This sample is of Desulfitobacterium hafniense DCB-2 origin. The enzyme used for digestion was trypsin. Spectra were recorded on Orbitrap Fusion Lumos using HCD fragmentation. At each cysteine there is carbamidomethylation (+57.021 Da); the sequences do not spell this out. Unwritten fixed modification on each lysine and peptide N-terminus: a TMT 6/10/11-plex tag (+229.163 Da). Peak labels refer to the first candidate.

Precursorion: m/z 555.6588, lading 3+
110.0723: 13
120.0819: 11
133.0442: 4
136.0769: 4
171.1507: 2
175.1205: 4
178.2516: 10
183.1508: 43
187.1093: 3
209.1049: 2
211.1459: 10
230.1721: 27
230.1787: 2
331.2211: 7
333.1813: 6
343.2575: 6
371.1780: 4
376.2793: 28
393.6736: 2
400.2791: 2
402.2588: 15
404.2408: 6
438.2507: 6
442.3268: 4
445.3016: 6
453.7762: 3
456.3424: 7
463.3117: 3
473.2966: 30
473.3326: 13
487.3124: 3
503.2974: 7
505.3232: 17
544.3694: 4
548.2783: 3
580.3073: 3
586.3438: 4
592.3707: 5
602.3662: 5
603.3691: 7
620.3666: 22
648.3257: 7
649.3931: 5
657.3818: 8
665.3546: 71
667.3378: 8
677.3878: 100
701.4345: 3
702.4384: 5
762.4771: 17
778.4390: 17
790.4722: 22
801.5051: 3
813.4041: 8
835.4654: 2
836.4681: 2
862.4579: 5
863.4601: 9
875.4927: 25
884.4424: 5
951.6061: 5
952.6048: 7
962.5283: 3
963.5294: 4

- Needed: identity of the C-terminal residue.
  The residue is lysine (K).

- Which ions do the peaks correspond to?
  376.2793  y(1) +K
505.3232  y(2) +E
665.3546  y(3) +C
333.1813  y(3)++
778.4390  y(4) +I
875.4927  y(5) +P
438.2507  y(5)++
331.2211  b(1) +T
402.2588  b(2) +A
473.2966  b(3) +A
620.3666  b(4) +F
677.3878  b(5) +G
790.4722  b(6) +I
487.3124  y(2)-H2O
648.3257  y(3)-NH3
445.3016  a(3)
592.3707  a(4)
649.3931  a(5)
762.4771  a(6)
183.1508  internal IP-CO
211.1459  internal IP
371.1780  internal PIC
120.0819  immonium F
133.0442  immonium C(cam)
230.1721  cleaved tag

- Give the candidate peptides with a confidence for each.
  * TAAFGIPICEK (secure)

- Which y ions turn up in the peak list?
  y1, y2, y3, y4 and y5.

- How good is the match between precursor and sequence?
  Calculated m/z: 555.6530; error: +10.4 ppm.